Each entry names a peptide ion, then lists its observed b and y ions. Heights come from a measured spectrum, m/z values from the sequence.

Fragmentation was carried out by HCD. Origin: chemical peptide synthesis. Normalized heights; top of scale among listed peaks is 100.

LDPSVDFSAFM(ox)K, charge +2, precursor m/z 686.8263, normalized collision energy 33
147.113 56 y1
229.118 32 b2
294.148 29 y2
326.171 6 b3
413.203 4 b4
441.217 28 y3
512.254 27 y4
572.771 95 y10(2+)
599.286 43 y5
746.354 45 y6
861.381 100 y7
960.450 62 y8
1047.482 97 y9
1144.534 34 y10

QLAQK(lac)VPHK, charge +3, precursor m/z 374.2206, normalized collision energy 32
147.113 39 y1
191.116 12 y3(2+)
240.650 2 y4(2+)
242.150 3 b2
284.172 26 y2
313.187 13 b3
321.184 2 b5(2+)
340.708 11 y5(2+)
370.719 1 b6(2+)
381.224 100 y3
404.737 8 y6(2+)
419.245 1 b7(2+)
440.256 57 y7(2+)
480.293 20 y4
487.775 3 b8(2+)
496.798 2 y8(2+)
641.362 3 b5
680.409 30 y5
808.468 2 y6
879.505 1 y7

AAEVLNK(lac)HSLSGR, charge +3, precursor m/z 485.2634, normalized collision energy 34
143.081 54 b2
175.119 13 y1
232.140 8 y2
272.124 24 b3
319.172 21 y3
328.677 15 y6(2+)
371.193 2 b4
428.735 21 y7(2+)
432.257 18 y4
485.757 42 y8(2+)
519.289 70 y5
542.299 53 y9(2+)
591.833 26 y10(2+)
598.320 1 b6
640.336 2 b12(2+)
656.347 100 y6
656.354 100 y11(2+)
691.873 5 y12(2+)
856.464 27 y7
970.506 41 y8
1083.591 18 y9
1182.659 1 y10

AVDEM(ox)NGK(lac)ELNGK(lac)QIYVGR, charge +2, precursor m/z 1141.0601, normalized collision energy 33
171.113 9 b2
175.119 33 y1
232.140 100 y2
286.140 22 b3
331.209 46 y3
415.182 11 b4
494.272 67 y4
607.356 28 y5
733.282 11 b7
735.415 29 y6
935.531 11 y7
992.552 77 y8
1062.441 12 b9

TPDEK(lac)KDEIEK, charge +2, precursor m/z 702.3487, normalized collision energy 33
147.113 28 y1
199.108 4 b2
276.155 17 y2
314.135 44 b3
381.206 1 y6(2+)
389.239 22 y3
443.177 100 b4
518.282 13 y4

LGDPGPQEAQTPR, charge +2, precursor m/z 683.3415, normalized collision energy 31
171.113 3 b2
175.119 22 y1
272.172 36 y2
286.140 11 b3
351.182 1 y6(2+)
373.219 10 y3
415.212 2 y7(2+)
463.738 33 y8(2+)
492.249 11 y9(2+)
501.278 7 y4
540.775 100 y10(2+)
572.315 10 y5
598.289 9 y11(2+)
626.799 1 y12(2+)
701.358 16 y6
794.368 5 b8
829.416 4 y7
865.405 1 b9
926.469 19 y8
983.490 15 y9
993.464 1 b10
1080.543 13 y10
1094.511 2 b11
1195.570 1 y11
1252.592 1 y12

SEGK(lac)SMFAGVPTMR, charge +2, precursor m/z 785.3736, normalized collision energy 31
175.119 16 y1
217.082 28 b2
274.103 4 b3
306.159 4 y2
366.197 1 y7(2+)
407.207 3 y3
439.731 1 y8(2+)
474.219 13 b4
504.260 100 y4
561.251 3 b5
582.274 1 b11(2+)
603.328 9 y5
648.826 1 y11(2+)
660.350 54 y6
677.336 1 y12(2+)
692.292 2 b6
698.318 1 b13(2+)
731.387 57 y7
839.360 4 b7
878.455 53 y8
910.398 1 b8
967.419 1 b9
1009.496 35 y9
1096.528 76 y10
1296.644 7 y11
1353.665 9 y12

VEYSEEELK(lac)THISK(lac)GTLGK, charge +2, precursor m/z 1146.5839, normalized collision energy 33
147.113 19 y1
204.134 64 y2
229.118 90 b2
317.218 36 y3
392.182 24 b3
418.266 20 y4
475.287 51 y5
479.214 13 b4
608.256 9 b5
657.375 7 y11(2+)
675.404 31 y6
713.917 6 y12(2+)
737.299 11 b6
762.436 100 y7
778.438 6 y13(2+)
866.341 16 b7
875.520 47 y8
907.481 5 y15(2+)
950.997 14 y16(2+)
979.425 7 b8
1012.579 60 y9
1032.528 26 y17(2+)
1113.626 83 y10
1179.542 4 b9
1313.742 59 y11
1417.648 8 b11
1426.826 34 y12
1530.732 16 b12
1555.869 24 y13
1617.764 10 b13
1684.912 18 y14
1813.954 6 y15
1817.880 6 b14
1900.986 12 y16

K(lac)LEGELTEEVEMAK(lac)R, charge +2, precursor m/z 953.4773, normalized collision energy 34
175.119 100 y1
314.207 43 b2
443.250 65 b3
446.272 20 y3
577.313 27 y4
805.424 32 y6
1063.509 37 y8
1164.557 76 y9
1277.641 82 y10
1406.683 20 y11
1463.705 55 y12
1592.747 68 y13

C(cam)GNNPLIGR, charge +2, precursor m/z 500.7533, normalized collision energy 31
175.119 100 y1
218.059 13 b2
232.140 45 y2
278.184 3 y5(2+)
332.102 21 b3
345.224 16 y3
446.145 9 b4
458.309 18 y4
543.198 2 b5
555.361 77 y5
656.282 4 b6
669.404 22 y6
769.366 1 b7
783.447 10 y7
826.388 1 b8
840.469 9 y8

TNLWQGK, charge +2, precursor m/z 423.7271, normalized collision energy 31
147.113 100 y1
204.134 46 y2
216.098 95 b2
259.640 1 y4(2+)
329.182 15 b3
332.193 45 y3
515.261 1 b4
518.272 66 y4
631.356 64 y5
643.320 4 b5
745.399 18 y6